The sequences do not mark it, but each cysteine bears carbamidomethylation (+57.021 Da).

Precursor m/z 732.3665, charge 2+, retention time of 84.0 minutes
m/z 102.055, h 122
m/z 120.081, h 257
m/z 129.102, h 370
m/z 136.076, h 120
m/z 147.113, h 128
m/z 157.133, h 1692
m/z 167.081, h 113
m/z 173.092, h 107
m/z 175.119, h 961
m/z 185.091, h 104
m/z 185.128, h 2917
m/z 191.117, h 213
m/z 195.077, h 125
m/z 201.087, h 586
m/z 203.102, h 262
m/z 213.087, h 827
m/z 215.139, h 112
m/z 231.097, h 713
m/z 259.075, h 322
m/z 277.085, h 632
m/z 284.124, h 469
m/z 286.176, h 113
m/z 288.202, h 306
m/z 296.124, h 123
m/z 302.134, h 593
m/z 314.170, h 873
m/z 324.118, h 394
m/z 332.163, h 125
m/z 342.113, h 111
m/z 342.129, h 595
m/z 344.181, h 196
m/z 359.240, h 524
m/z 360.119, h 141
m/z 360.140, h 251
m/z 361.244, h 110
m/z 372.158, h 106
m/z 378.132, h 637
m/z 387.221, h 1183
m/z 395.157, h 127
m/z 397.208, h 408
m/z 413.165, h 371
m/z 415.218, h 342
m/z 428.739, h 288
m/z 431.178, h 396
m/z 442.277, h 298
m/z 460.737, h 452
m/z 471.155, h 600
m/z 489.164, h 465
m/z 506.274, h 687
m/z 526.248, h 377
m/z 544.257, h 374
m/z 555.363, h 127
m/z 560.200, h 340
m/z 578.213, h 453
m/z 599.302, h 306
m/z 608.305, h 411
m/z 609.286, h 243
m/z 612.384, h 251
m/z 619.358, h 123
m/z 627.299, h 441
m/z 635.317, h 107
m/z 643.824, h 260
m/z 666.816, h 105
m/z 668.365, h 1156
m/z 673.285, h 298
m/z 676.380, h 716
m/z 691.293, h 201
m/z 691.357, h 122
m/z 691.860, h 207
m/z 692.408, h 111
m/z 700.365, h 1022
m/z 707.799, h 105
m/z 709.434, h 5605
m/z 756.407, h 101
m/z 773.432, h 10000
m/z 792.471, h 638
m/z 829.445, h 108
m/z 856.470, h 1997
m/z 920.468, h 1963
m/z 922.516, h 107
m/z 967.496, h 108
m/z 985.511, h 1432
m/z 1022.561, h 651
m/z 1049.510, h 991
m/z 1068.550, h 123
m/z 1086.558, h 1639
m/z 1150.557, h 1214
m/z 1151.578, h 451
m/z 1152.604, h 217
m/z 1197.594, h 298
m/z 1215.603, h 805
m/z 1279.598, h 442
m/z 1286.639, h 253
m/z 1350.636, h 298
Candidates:
#1 IAETEM[Oxidation]PGLM[Oxidation]ALR	0.50
#2 IAETEM[Oxidation]PGLM[Oxidation]AIR	0.50
Observed mass: 1462.718 Da
Ions assigned under the best match: 175.12 -> y1, 288.20 -> y2, 359.24 -> y3, 506.27 -> y4, 619.36 -> y5, 676.38 -> y6, 773.43 -> y7, 387.22 -> y7^2, 920.47 -> y8, 460.74 -> y8^2, 1049.51 -> y9, 1150.56 -> y10, 1279.60 -> y11, 1350.64 -> y12, 185.13 -> b2, 314.17 -> b3, 415.22 -> b4, 544.26 -> b5, 691.29 -> b6, 442.28 -> y4-64, 555.36 -> y5-64, 612.38 -> y6-64, 709.43 -> y7-64, 756.41 -> y7-17, 856.47 -> y8-64, 428.74 -> y8-64^2, 985.51 -> y9-64, 1086.56 -> y10-64, 1215.60 -> y11-64, 1286.64 -> y12-64, 666.82 -> y12-18^2, 397.21 -> b4-18, 526.25 -> b5-18, 627.30 -> b6-64, 673.29 -> b6-18, 157.13 -> a2, 286.18 -> a3, 700.37 -> prec-64^2, 173.09 -> internal AE-28, 201.09 -> internal AE, 203.10 -> internal ET-28, 213.09 -> internal ET-18, 231.10 -> internal ET, 259.08 -> internal EM[Oxidation]-18, 277.09 -> internal EM[Oxidation], 284.12 -> internal AET-18, 302.13 -> internal AET, 332.16 -> internal LM[Oxidation]A, 342.13 -> internal ETE-18, 360.12 -> internal TEM[Oxidation]-18, 360.14 -> internal ETE, 378.13 -> internal TEM[Oxidation], 431.18 -> internal AETE, 102.06 -> imm E

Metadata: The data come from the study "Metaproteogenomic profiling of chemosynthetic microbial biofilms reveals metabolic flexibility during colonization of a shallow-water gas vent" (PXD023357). Proteins extracted in Laemmli buffer with DTT, sonication, 95 °C, then urea; SDS-PAGE in-gel tryptic digest; label-free nanoLC-MS/MS on C18 with Q Exactive HF, data-dependent top-20 HCD; X!Tandem search against metagenomes. Digestion of the proteins employed trypsin.